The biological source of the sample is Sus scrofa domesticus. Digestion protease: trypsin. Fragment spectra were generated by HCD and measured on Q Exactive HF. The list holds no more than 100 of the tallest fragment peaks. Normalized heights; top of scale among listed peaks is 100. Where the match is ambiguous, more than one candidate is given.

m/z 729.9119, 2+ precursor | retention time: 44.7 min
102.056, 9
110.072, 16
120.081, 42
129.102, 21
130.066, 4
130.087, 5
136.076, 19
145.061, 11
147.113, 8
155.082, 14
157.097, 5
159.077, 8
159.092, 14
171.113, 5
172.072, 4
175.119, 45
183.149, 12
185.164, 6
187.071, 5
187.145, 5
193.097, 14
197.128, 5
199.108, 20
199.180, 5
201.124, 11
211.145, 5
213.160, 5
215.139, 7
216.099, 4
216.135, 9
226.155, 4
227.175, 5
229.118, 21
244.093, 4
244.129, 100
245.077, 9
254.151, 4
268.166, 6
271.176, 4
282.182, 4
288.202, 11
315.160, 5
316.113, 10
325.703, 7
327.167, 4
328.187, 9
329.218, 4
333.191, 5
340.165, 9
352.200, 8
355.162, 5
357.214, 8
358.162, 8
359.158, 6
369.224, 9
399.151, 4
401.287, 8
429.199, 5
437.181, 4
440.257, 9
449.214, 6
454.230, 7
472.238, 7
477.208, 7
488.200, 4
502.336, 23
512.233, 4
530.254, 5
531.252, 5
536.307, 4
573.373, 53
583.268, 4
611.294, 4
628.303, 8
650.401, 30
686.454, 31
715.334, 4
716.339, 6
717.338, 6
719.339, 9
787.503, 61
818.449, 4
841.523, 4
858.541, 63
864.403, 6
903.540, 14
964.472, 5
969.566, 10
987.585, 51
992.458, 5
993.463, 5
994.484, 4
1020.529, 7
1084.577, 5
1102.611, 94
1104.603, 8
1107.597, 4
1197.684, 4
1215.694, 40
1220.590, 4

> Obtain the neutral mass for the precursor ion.
1457.809 Da, calculated as (m/z − 1.00728) × 2.

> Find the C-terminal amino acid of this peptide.
The residue is arginine (R).

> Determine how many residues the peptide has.
The peptide has 14 residues.

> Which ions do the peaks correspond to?
- immonium E, 102.056
- int. GV-CO, 129.102
- b2+, 145.061
- int. GV, 157.097
- y1+, 175.119
- int. VL-CO, 185.164
- int. TI-CO, 187.145
- int. TI-H2O, 197.128
- int. IL-CO, 199.180
- int. LD-CO, 201.124
- int. VL, 213.160
- int. TI, 215.139
- a3+, 216.135
- int. IL, 227.175
- int. LD, 229.118
- b3+, 244.129
- int. DE, 245.077
- y2-NH3+, 271.176
- y2+, 288.202
- int. DEA, 316.113
- int. VLD, 328.187
- a4+, 329.218
- b4+, 357.214
- int. LDE, 358.162
- y3+, 401.287
- int. LDEA, 429.199
- b5-H2O+, 454.230
- b5+, 472.238
- y4+, 502.336
- y5+, 573.373
- b6-H2O+, 583.268
- y6+, 686.454
- y7+, 787.503
- y8+, 858.541
- y9-H2O+, 969.566
- y9+, 987.585
- y10+, 1102.611
- y11-H2O+, 1197.684
- y11+, 1215.694

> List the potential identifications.
SGVLDEATIATILR
P(correct): 99%

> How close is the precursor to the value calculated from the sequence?
With a calculated m/z of 729.9118, the error comes to +0.2 ppm.